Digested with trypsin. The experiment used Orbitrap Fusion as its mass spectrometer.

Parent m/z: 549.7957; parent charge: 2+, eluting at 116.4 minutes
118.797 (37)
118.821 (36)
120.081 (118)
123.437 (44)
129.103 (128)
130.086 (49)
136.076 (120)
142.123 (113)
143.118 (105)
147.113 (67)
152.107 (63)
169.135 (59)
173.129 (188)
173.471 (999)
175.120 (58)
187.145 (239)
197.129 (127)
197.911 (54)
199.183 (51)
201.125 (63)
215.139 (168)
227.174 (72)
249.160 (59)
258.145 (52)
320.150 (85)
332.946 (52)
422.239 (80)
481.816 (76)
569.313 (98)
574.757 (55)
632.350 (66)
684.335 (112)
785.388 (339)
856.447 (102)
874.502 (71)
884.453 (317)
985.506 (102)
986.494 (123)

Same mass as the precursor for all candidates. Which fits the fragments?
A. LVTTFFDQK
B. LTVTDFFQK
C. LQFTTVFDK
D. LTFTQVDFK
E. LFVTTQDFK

B, peptide LTVTDFFQK. In terms of matched b and y ions, the counts are 4 for A, 8 for B, 2 for C, 4 for D and 2 for E.

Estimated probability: 99%
Ions assigned: 120.081: immonium F, 129.103: y1-H2O+, 130.086: y1-NH3+, 147.113: y1+, 187.145: a2+, 197.129: b2-H2O+, 215.139: b2+, 258.145: y2-NH3+, 422.239: y3+, 569.313: y4+, 684.335: y5+, 785.388: y6+, 884.453: y7+, 985.506: y8+